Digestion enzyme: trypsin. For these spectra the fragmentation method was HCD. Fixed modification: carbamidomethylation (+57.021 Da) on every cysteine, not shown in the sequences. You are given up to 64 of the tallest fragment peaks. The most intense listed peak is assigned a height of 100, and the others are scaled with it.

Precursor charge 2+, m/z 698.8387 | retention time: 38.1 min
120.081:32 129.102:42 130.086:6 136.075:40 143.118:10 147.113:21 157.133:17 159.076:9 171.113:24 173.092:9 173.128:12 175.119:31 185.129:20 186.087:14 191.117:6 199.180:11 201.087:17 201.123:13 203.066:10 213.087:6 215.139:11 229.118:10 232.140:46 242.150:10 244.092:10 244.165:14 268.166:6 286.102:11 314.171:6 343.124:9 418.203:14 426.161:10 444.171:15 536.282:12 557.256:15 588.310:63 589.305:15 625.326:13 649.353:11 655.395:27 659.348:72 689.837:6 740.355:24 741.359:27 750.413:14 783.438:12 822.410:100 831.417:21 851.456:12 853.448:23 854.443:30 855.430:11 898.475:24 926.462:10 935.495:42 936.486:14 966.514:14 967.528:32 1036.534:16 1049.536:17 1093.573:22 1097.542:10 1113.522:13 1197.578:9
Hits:
* DSTGTLYAGLADGR - high, 99%
Elemental formula: C58H93N17O23
Monoisotopic mass: 1395.6630 Da
Error: -0.1 ppm
Bonds covered: 10 of 13
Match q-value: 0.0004
Precursor neutral mass: 1395.663 Da
Peptide ends: one end was not made by the enzyme
Stretches of unproven order: D1-S2, G9-L10, A11-D12
Marked peaks:
- y1, 175.119
- y2, 232.140
- y4, 418.203
- y6, 588.310
- y7, 659.348
- y8, 822.410
- y9, 935.495
- y10, 1036.534
- y11, 1093.573
- b2, 203.066
- b3-H2O, 286.102
- b4-H2O, 343.124
- b5-H2O, 444.171
- b6-H2O, 557.256
- precursor-H2O 2+, 689.837
- int GL-CO, 143.118
- int LA-CO, 157.133
- int TG, 159.076
- int GL, 171.113
- int LA, 185.129
- int TL, 215.139
- int AGL, 242.150
- int ADG, 244.092
- immonium Y, 136.075